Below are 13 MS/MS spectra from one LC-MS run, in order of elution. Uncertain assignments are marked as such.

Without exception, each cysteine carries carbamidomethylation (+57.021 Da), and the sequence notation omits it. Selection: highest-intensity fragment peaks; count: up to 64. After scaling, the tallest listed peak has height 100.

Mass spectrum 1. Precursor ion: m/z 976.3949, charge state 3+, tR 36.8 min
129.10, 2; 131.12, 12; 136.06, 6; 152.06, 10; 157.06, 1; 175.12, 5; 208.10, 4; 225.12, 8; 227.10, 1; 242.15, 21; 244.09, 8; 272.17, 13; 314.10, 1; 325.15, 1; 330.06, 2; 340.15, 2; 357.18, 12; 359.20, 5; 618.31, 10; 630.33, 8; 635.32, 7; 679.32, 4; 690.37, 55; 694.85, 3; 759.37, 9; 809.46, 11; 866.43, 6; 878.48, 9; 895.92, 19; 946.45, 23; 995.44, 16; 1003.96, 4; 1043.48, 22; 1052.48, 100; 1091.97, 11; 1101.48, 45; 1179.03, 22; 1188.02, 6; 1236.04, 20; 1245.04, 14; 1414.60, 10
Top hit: LQDS[+79.9663]SDPDTGSEEEGSSRLS[+79.9663]PPHSPR
Confidence: 45%
Runners-up: LQDSS[+79.9663]DPDTGSEEEGSSRLS[+79.9663]PPHSPR, 25%; LQDS[+79.9663]SDPDTGSEEEGS[+79.9663]SRLSPPHSPR, 10%; LQDS[+79.9663]SDPDTGSEEEGSS[+79.9663]RLSPPHSPR, 5%
Positional isomers that this scan does not fully resolve.
Fragment ions, assuming the first: 175.12 [y1 +R], 272.17 [y2 +P], 359.20 [y3 +S], 690.37 [y6 +PPH], 679.32 [y12²⁺], 995.44 [y18²⁺], 1101.48 [y20²⁺ +PD], 242.15 [b2 +LQ], 357.18 [b3 +D], 630.33 [y12-H3PO4²⁺], 694.85 [y13-H3PO4²⁺], 759.37 [y14-H3PO4²⁺], 895.92 [y17-H3PO4²⁺], 946.45 [y18-H3PO4²⁺], 1003.96 [y19-H3PO4²⁺], 1052.48 [y20-H3PO4²⁺], 225.12 [b2-NH3], 340.15 [b3-NH3], 244.09 [internal-QD]

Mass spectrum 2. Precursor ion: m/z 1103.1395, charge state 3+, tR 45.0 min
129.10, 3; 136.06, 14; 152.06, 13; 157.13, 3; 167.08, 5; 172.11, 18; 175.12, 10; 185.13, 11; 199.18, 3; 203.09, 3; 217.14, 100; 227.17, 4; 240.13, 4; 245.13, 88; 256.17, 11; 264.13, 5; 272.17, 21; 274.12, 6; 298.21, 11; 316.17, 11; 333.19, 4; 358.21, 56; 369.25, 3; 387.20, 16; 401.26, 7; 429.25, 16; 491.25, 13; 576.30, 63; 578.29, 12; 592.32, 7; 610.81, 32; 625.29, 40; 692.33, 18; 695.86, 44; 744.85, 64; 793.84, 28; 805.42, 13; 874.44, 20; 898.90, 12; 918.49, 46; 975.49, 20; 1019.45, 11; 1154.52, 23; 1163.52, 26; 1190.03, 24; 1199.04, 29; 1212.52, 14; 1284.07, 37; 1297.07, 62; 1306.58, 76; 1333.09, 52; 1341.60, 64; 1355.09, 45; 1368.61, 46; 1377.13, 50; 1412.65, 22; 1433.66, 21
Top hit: MLLAAGSAASGNNHRDDDTAS[+79.9663]VTS[+79.9663]LNSSATGR
Confidence: 65%
Runners-up: MLLAAGSAASGNNHRDDDT[+79.9663]ASVTS[+79.9663]LNSSATGR, 15%
Positional isomers that this scan does not fully resolve.
Fragment ions, assuming the first: 175.12 [y1 +R], 333.19 [y3 +TG], 491.25 [y5 +SA], 578.29 [y6 +S], 692.33 [y7 +N], 245.13 [b2 +ML], 358.21 [b3 +L], 429.25 [b4 +A], 898.90 [b18²⁺], 874.44 [y9-H3PO4], 975.49 [y10-H3PO4], 1154.52 [y11-H2O], 1212.52 [y23-H3PO4²⁺], 1019.45 [b21-H3PO4²⁺], 217.14 [a2], 401.26 [a4], 256.17 [internal-LAA], 298.21 [internal-LLA], 369.25 [internal-LLAA]

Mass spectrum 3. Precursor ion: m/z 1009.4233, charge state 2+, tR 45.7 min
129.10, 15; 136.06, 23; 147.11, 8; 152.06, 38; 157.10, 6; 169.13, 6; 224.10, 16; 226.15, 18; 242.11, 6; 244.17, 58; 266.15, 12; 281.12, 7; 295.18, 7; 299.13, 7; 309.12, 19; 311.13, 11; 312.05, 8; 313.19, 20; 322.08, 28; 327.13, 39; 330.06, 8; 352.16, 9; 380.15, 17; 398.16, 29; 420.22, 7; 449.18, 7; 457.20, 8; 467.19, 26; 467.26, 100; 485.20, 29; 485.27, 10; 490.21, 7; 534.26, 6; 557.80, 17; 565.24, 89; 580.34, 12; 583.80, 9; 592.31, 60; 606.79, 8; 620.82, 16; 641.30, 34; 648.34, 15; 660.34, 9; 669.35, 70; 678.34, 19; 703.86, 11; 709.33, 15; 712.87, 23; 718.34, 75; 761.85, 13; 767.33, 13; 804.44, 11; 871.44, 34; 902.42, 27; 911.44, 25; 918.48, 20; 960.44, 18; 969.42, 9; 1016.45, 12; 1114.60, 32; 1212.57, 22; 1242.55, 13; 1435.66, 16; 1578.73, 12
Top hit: [-17.0265]-QNTASPGS[+79.9663]PVNSHLPGS[+79.9663]PK
Confidence: 99%
Error: -1.1 ppm; Explained intensity: 62%; Backbone bonds with an ion: 8 of 18; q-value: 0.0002
Fragment ions: 147.11 [y1 +K], 244.17 [y2 +P], 565.24 [y5 +PGS[+79.9663]], 1016.45 [y9], 1212.57 [y11 +PV], 606.79 [y11²⁺], 767.33 [y14²⁺ +PGS[+79.9663]], 327.13 [b3 +[-17.0265]-QNT], 398.16 [b4 +A], 485.20 [b5 +S], 129.10 [y1-H2O], 226.15 [y2-H2O], 313.19 [y3-H3PO4], 467.26 [y5-H3PO4], 580.34 [y6-H3PO4], 804.44 [y8-H3PO4], 918.48 [y9-H3PO4], 1114.60 [y11-H3PO4], 557.80 [y11-H3PO4²⁺], 641.30 [y12-H3PO4²⁺], 1435.66 [y14-H3PO4], 718.34 [y14-H3PO4²⁺], 761.85 [y15-H3PO4²⁺], 309.12 [b3-H2O], 380.15 [b4-H2O], 467.19 [b5-H2O], 1242.55 [b13-H3PO4], 299.13 [a3], 457.20 [a5], 224.10 [internal-SPG-H2O], 242.11 [internal-SPG], 322.08 [internal-PGS[+79.9663]], 648.34 [internal-PVNSHL]

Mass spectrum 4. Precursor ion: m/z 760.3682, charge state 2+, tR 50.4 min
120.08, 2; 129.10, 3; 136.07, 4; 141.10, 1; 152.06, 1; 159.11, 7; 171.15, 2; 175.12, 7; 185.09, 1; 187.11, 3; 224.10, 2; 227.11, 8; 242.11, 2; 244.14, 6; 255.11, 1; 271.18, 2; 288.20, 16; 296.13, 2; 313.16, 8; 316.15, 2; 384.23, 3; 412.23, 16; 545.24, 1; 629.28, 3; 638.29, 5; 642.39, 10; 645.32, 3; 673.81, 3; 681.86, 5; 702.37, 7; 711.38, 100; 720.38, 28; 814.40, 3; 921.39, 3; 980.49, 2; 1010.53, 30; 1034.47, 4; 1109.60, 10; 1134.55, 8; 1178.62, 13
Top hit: SRS[+79.9663]VPVSFYEIR
Confidence: 99%
Error: -0.9 ppm; Explained intensity: 71%; Backbone bonds with an ion: 6 of 11; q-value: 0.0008
Fragment ions: 175.12 [y1 +R], 288.20 [y2 +I], 814.40 [y6], 1010.53 [y8 +PV], 1109.60 [y9 +V], 244.14 [b2 +SR], 271.18 [y2-NH3], 1178.62 [y10-H3PO4], 227.11 [b2-NH3], 313.16 [b3-H3PO4], 412.23 [b4-H3PO4], 1134.55 [b10-H3PO4], 711.38 [precursor-H3PO4²⁺], 159.11 [internal-VS-CO], 187.11 [internal-VS], 120.08 [F immonium]

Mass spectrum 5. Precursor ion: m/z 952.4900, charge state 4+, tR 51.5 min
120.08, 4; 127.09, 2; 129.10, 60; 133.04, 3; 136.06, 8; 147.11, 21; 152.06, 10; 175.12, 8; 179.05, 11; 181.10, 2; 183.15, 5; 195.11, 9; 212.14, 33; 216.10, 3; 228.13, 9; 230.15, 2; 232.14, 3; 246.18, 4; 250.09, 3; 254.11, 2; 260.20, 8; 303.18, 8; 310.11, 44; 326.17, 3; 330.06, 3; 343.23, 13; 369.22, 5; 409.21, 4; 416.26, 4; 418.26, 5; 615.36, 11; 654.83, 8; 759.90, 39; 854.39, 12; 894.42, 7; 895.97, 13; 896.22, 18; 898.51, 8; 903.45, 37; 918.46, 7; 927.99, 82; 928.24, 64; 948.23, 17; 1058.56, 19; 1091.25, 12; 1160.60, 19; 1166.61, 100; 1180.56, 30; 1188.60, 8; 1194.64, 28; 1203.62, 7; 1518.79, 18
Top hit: KTPEVVQSTRPIIEGSISQGT[+79.9663]PIKFDNNSGQSAIK
Confidence: 15%
Runners-up: KTPEVVQSTRPIIEGSIS[+79.9663]QGTPIKFDNNSGQSAIK, 10%; KTPEVVQS[+79.9663]TRPIIEGSISQGTPIKFDNNSGQSAIK, 10%; KTPEVVQSTRPIIEGS[+79.9663]ISQGTPIKFDNNSGQSAIK, 10%
Positional isomers that this scan does not fully resolve.
Fragment ions, assuming the first: 147.11 [y1 +K], 260.20 [y2 +I], 418.26 [y4 +SA], 918.46 [y9], 1180.56 [y11 +FD], 654.83 [y12²⁺ +K], 1518.79 [y14 +PI], 759.90 [y14²⁺], 230.15 [b2 +KT], 129.10 [y1-H2O], 212.14 [b2-H2O], 927.99 [precursor-H3PO4⁴⁺], 948.23 [precursor-NH3⁴⁺], 326.17 [internal-PEV], 120.08 [F immonium], 928.24 [precursor-H3PO4⁴⁺+i]

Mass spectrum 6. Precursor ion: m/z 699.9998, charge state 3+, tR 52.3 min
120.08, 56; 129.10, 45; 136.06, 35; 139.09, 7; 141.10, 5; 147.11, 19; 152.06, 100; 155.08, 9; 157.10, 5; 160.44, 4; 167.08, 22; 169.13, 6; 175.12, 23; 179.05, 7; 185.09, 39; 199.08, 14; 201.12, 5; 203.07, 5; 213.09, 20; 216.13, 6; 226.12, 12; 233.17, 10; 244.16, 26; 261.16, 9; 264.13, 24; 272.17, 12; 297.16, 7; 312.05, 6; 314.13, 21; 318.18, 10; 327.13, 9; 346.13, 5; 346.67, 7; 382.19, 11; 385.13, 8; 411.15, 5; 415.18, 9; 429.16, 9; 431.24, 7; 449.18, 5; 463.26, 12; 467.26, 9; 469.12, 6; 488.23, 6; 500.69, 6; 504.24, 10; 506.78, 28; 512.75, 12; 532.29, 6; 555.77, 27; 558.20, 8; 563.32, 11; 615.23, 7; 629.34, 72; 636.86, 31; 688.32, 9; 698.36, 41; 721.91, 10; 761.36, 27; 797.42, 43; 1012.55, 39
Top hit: DPTDEGIFISKVS[+79.9663]PTGAAGR
Confidence: 99%
Error: -0.2 ppm; Explained intensity: 52%; Backbone bonds with an ion: 10 of 19
Fragment ions: 175.12 [y1 +R], 431.24 [y5], 532.29 [y6 +T], 629.34 [y7 +P], 555.77 [y11²⁺], 213.09 [b2 +DP], 314.13 [b3 +T], 429.16 [b4 +D], 558.20 [b5 +E], 615.23 [b6 +G], 698.36 [y8-H3PO4], 797.42 [y9-H3PO4], 463.26 [y10-H3PO4²⁺], 1012.55 [y11-H3PO4], 506.78 [y11-H3PO4²⁺], 563.32 [y12-H3PO4²⁺], 636.86 [y13-H3PO4²⁺], 721.91 [y15-H3PO4²⁺], 411.15 [b4-H2O], 185.09 [a2], 201.12 [internal-IS], 216.13 [internal-SK], 233.17 [internal-IF-CO], 261.16 [internal-IF], 318.18 [internal-GIF], 120.08 [F immonium]

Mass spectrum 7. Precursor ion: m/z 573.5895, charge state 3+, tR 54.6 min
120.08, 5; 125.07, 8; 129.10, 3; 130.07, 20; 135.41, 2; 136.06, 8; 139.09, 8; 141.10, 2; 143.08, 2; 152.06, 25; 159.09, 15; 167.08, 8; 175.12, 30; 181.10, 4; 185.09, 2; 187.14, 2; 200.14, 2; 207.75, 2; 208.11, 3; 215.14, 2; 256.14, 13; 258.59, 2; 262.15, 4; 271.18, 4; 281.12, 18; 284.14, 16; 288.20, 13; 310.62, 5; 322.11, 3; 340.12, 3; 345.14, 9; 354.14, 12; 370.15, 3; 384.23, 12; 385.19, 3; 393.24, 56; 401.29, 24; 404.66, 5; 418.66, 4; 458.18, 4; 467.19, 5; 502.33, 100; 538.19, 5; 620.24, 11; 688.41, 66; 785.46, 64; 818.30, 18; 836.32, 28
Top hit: S[+79.9663]PNSHDSEPWTLLR
Confidence: 95%
Error: +0.3 ppm; Explained intensity: 78%; Backbone bonds with an ion: 6 of 13
Fragment ions: 175.12 [y1 +R], 288.20 [y2 +L], 401.29 [y3 +L], 502.33 [y4 +T], 688.41 [y5 +W], 785.46 [y6 +P], 393.24 [y6²⁺], 271.18 [y2-NH3], 384.23 [y6-H2O²⁺], 167.08 [b2-H3PO4], 281.12 [b3-H3PO4], 620.24 [b6-H3PO4], 310.62 [b6-H3PO4²⁺], 354.14 [b7-H3PO4²⁺], 836.32 [b8-H3PO4], 418.66 [b8-H3PO4²⁺], 467.19 [b9-H3PO4²⁺], 187.14 [internal-TL-CO], 215.14 [internal-TL], 256.14 [internal-PW-CO], 284.14 [internal-PW], 322.11 [internal-SHD-H2O], 340.12 [internal-SHD], 385.19 [internal-PWT], 159.09 [W immonium]

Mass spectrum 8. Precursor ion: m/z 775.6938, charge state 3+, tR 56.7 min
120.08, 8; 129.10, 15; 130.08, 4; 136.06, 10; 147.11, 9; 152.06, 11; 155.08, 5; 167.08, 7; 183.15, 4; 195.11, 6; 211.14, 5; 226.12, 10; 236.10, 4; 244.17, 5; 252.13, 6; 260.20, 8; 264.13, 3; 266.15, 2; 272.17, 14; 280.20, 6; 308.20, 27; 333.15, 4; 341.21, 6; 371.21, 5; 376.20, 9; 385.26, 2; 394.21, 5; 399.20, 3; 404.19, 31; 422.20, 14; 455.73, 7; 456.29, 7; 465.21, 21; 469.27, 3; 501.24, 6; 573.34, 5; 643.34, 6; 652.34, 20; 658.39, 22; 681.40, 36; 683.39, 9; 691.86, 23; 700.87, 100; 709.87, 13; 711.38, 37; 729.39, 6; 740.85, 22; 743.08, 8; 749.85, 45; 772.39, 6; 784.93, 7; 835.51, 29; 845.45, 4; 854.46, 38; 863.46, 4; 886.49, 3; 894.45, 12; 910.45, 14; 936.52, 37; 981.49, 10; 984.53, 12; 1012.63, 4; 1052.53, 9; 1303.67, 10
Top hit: SS[+79.9663]PPAPPLPPGSGS[+79.9663]PGTPQALPR
Confidence: 55%
Runners-up: S[+79.9663]SPPAPPLPPGSGS[+79.9663]PGTPQALPR, 25%; SS[+79.9663]PPAPPLPPGS[+79.9663]GSPGTPQALPR, 5%
Positional isomers that this scan does not fully resolve.
Fragment ions, assuming the first: 272.17 [y2 +PR], 385.26 [y3 +L], 456.29 [y4 +A], 681.40 [y6 +PQ], 341.21 [y6²⁺], 936.52 [y9 +PGT], 749.85 [y15²⁺], 1303.67 [y14-H3PO4], 652.34 [y14-H3PO4²⁺], 700.87 [y15-H3PO4²⁺], 740.85 [y15-H2O²⁺], 854.46 [y18-H3PO4²⁺], 894.45 [y18-H2O²⁺], 422.20 [b5-H3PO4], 729.39 [b8-H3PO4], 155.08 [internal-PG], 183.15 [internal-PL-CO], 195.11 [internal-PP], 211.14 [internal-PL], 226.12 [internal-PQ], 252.13 [internal-PPG], 266.15 [internal-PPA], 308.20 [internal-PPL], 573.34 [internal-PPAPPL]

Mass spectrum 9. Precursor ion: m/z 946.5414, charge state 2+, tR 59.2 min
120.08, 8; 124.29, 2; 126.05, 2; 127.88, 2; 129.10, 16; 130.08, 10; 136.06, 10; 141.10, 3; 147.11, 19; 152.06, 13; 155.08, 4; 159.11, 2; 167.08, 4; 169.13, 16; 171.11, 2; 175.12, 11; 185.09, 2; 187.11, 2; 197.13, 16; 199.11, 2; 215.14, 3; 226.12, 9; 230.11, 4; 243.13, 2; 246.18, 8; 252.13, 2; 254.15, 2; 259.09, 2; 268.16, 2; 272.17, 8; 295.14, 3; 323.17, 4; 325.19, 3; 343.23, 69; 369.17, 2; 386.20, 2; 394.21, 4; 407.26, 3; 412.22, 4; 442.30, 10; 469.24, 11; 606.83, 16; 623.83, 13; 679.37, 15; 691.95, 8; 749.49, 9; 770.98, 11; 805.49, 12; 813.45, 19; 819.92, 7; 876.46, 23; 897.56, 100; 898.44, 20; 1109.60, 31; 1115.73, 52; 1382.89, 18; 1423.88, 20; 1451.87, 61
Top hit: ALS[+79.9663]SAGPIPIRPPIVPVK
Confidence: 95%
Error: -0.7 ppm; Explained intensity: 52%; Backbone bonds with an ion: 8 of 17; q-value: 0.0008
Fragment ions: 147.11 [y1 +K], 246.18 [y2 +V], 343.23 [y3 +P], 442.30 [y4 +V], 749.49 [y7 +PPI], 1115.73 [y10 +PIR], 1382.89 [y13 +GPI], 691.95 [y13²⁺], 770.98 [y15²⁺ +SA], 129.10 [y1-H2O], 130.08 [y1-NH3], 805.49 [y16-H3PO4²⁺], 254.15 [b3-H3PO4], 412.22 [b5-H3PO4], 469.24 [b6-H3PO4], 679.37 [b8-H3PO4], 1451.87 [b15-H3PO4], 155.08 [internal-GP], 169.13 [internal-VP-CO], 197.13 [internal-VP], 226.12 [internal-AGP], 268.16 [internal-GPI], 407.26 [internal-PPIV]

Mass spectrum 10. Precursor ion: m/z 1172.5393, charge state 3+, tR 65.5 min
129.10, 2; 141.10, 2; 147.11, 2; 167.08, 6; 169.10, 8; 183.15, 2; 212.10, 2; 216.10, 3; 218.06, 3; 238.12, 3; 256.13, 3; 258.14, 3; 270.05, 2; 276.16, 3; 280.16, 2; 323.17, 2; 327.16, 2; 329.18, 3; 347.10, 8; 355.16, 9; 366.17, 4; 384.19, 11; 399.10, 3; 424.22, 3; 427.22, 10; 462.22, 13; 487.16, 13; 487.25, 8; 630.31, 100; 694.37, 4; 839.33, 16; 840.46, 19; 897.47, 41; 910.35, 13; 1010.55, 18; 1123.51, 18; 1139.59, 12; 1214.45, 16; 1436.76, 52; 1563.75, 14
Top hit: CGEAS[+79.9663]PPSAACGSPASQLVATPSLELGPIPAGEEK
Confidence: 75%
Runners-up: CGEASPPS[+79.9663]AACGSPASQLVATPSLELGPIPAGEEK, 5%; CGEASPPSAACGS[+79.9663]PASQLVATPSLELGPIPAGEEK, 5%
Positional isomers that this scan does not fully resolve.
Fragment ions, assuming the first: 147.11 [y1 +K], 276.16 [y2 +E], 462.22 [y4 +GE], 630.31 [y6 +PA], 897.47 [y9 +GPI], 1010.55 [y10 +L], 1139.59 [y11 +E], 1436.76 [y14 +PSL], 218.06 [b2 +CG], 347.10 [b3 +E], 129.10 [y1-H2O], 258.14 [y2-H2O], 487.16 [b5-H3PO4], 839.33 [b9-H3PO4], 910.35 [b10-H3PO4], 1214.45 [b13-H3PO4], 141.10 [internal-PA-CO], 169.10 [internal-PA], 216.10 [internal-SQ], 238.12 [internal-PSA-H2O], 256.13 [internal-PSA], 327.16 [internal-PSAA], 329.18 [internal-SQL], 355.16 [internal-PAGE], 384.19 [internal-PASQ], 424.22 [internal-PPSAA], 427.22 [internal-PSLE]

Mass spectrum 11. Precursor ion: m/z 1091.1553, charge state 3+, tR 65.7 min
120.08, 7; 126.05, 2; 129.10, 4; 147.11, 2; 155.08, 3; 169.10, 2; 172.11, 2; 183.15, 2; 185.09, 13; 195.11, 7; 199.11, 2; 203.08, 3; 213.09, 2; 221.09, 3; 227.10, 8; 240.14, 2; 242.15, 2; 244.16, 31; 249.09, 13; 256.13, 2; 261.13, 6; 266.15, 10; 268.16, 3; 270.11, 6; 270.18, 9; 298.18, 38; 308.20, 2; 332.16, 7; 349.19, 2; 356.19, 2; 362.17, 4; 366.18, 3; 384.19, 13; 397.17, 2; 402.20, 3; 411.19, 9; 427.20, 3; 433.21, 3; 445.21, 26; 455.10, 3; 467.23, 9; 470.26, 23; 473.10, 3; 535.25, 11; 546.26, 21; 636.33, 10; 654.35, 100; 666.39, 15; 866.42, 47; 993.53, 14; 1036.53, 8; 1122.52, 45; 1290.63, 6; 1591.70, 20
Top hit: [+42.0106]-AALM[+15.9949]TPGTGAPPAPGDFSGEGS[+79.9663]QGLPDPSPEPK
Confidence: 75%
Runners-up: [+42.0106]-AALM[+15.9949]TPGTGAPPAPGDFS[+79.9663]GEGSQGLPDPSPEPK, 10%
Positional isomers that this scan does not fully resolve.
Fragment ions, assuming the first: 147.11 [y1 +K], 244.16 [y2 +P], 470.26 [y4 +PE], 654.35 [y6 +PS], 866.42 [y8 +PD], 1036.53 [y10 +GL], 185.09 [b2 +[+42.0106]-AA], 298.18 [b3 +L], 445.21 [b4 +M[+15.9949]], 546.26 [b5 +T], 129.10 [y1-H2O], 636.33 [y6-H2O], 1290.63 [y13-H3PO4], 427.20 [b4-H2O], 270.18 [a3], 155.08 [internal-PG], 169.10 [internal-AP], 195.11 [internal-PP], 199.11 [internal-TP], 213.09 [internal-PD], 221.09 [internal-M[+15.9949]T-CO], 227.10 [internal-PE], 249.09 [internal-M[+15.9949]T], 256.13 [internal-TPG], 261.13 [internal-LM[+15.9949]], 266.15 [internal-APP], 268.16 [internal-GLP], 270.11 [internal-PGD], 332.16 [internal-ALM[+15.9949]], 362.17 [internal-LM[+15.9949]T], 384.19 [internal-PGTGA], 397.17 [internal-PDPS], 411.19 [internal-PSPE], 433.21 [internal-ALM[+15.9949]T], 535.25 [internal-PPAPGD], 120.08 [F immonium]

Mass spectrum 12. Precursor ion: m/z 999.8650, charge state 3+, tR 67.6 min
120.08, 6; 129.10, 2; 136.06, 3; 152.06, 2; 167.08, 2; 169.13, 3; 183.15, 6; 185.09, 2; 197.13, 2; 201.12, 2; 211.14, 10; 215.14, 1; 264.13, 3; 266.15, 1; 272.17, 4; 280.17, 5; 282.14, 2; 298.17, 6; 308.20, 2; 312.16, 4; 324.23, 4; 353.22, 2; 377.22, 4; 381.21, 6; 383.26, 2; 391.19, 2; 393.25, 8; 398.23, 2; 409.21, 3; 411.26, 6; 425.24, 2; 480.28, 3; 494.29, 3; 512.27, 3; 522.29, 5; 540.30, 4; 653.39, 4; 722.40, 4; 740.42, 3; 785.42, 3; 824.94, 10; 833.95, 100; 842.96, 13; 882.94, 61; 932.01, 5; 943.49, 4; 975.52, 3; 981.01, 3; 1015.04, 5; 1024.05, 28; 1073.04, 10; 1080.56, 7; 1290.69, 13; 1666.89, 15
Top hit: ELSPLISLPSPVPPLS[+79.9663]PIHSNQQTLPR
Confidence: 90%
Error: -0.2 ppm; Explained intensity: 83%; Backbone bonds with an ion: 10 of 26; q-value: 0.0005
Fragment ions: 272.17 [y2 +PR], 943.49 [y8], 1080.56 [y9 +H], 1290.69 [y11 +PI], 882.94 [y15²⁺], 981.01 [y17²⁺ +PV], 1073.04 [y19²⁺ +PS], 540.30 [b5], 653.39 [b6 +I], 740.42 [b7 +S], 785.42 [y14-H3PO4²⁺], 1666.89 [y15-H3PO4], 833.95 [y15-H3PO4²⁺], 932.01 [y17-H3PO4²⁺], 975.52 [y18-H3PO4²⁺], 1024.05 [y19-H3PO4²⁺], 312.16 [b3-H2O], 409.21 [b4-H2O], 522.29 [b5-H2O], 722.40 [b7-H2O], 215.14 [a2], 167.08 [internal-SP-H2O], 169.13 [internal-PV-CO], 183.15 [internal-PL-CO], 185.09 [internal-SP], 197.13 [internal-PV], 201.12 [internal-LS], 211.14 [internal-PL], 264.13 [internal-PSP-H2O], 280.17 [internal-LSP-H2O], 282.14 [internal-PSP], 298.17 [internal-LSP], 308.20 [internal-PPL], 324.23 [internal-PLI], 381.21 [internal-PSPV], 411.26 [internal-LSPL]

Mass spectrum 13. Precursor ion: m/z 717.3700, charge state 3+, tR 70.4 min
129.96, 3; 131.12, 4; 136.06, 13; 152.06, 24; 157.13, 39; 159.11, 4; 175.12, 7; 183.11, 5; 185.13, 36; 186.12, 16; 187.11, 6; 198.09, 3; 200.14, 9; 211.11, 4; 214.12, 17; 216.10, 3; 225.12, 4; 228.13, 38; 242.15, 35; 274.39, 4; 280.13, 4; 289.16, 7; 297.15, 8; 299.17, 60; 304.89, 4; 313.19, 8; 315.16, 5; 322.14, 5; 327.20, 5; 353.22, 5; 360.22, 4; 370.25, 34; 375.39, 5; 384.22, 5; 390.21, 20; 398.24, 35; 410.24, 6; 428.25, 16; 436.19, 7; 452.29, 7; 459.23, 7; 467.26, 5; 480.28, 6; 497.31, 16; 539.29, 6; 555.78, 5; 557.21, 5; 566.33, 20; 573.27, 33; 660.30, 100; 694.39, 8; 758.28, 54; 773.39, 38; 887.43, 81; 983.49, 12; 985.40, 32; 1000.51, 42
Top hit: ALNVVQSVLQINLSNS[+79.9663]TNR
Confidence: 98%
Error: -0.5 ppm; Explained intensity: 84%; Backbone bonds with an ion: 11 of 18; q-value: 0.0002
Fragment ions: 175.12 [y1 +R], 289.16 [y2 +N], 390.21 [y3 +T], 557.21 [y4 +S[+79.9663]], 758.28 [y6 +SN], 436.19 [y7²⁺ +L], 985.40 [y8 +N], 983.49 [y17²⁺], 185.13 [b2 +AL], 299.17 [b3 +N], 398.24 [b4 +V], 497.31 [b5 +V], 459.23 [y4-H3PO4], 573.27 [y5-H3PO4], 660.30 [y6-H3PO4], 773.39 [y7-H3PO4], 887.43 [y8-H3PO4], 1000.51 [y9-H3PO4], 480.28 [b5-NH3], 694.39 [b7-H2O], 157.13 [a2], 370.25 [a4], 159.11 [internal-SV-CO], 187.11 [internal-SV], 198.09 [internal-QS-H2O], 200.14 [internal-LN-CO], 214.12 [internal-NV], 216.10 [internal-QS], 228.13 [internal-LN], 242.15 [internal-LQ], 297.15 [internal-VQS-H2O], 313.19 [internal-NVV], 315.16 [internal-VQS], 327.20 [internal-LNV], 428.25 [internal-QSVL]

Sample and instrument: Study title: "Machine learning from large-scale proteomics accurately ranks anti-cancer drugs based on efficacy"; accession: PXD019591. The material is from Homo sapiens. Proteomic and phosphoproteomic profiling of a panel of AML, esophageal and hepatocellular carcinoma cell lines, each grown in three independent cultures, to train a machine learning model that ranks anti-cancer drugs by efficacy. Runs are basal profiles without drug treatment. The sample: material: cancer cell line. Protease for the digest: trypsin. The data come from Q Exactive Plus.